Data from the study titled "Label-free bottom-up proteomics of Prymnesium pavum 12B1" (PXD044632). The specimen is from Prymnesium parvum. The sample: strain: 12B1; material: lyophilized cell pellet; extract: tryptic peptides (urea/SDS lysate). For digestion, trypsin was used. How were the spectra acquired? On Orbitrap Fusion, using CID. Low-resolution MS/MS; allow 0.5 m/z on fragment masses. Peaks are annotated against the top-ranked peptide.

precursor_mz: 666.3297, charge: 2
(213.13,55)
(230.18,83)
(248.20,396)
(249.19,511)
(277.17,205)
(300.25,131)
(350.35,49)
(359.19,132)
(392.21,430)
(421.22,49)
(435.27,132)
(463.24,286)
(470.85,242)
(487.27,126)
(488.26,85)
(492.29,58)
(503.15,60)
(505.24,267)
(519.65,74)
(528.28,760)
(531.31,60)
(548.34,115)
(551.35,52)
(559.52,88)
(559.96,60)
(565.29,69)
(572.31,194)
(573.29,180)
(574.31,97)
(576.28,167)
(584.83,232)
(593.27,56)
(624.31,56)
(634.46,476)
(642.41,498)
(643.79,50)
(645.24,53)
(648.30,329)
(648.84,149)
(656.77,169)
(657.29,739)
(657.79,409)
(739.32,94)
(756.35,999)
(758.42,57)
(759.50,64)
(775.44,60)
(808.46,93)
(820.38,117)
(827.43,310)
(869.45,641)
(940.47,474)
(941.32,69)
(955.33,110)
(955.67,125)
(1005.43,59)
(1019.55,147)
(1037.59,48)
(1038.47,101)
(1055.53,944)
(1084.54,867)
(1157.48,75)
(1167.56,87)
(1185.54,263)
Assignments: 248.20 y2 +TK | 505.24 y4 +QE | 642.41 y5 +H | 756.35 y6 +N | 869.45 y7 +L | 940.47 y8 +A | 470.85 y8++ | 1055.53 y9 +D | 528.28 y9++ | 277.17 b2 +YL | 392.21 b3 +D | 463.24 b4 +A | 576.28 b5 +L | 827.43 b7 +NH | 1084.54 b9 +QE | 1185.54 b10 +T | 593.27 b10++ | 230.18 y2-H2O | 359.19 y3-H2O | 487.27 y4-H2O | 624.31 y5-H2O | 739.32 y6-NH3 | 1037.59 y9-H2O | 1038.47 y9-NH3 | 1167.56 b10-H2O | 249.19 a2 | 548.34 a5 | 1157.48 a10 | 435.27 a4 or y7++ | 657.29 p-H2O++ | 941.32 y8 isotope
Peptide call: YLDALNHQETK [0.99]
Modifications: none | Elemental formula: C58H90N16O20 | Mass error: -5.2 ppm | Organism: Prymnesium parvum | Neutral mass: 1330.645 Da | Residues the ladder does not order: Y1-L2, Q8-E9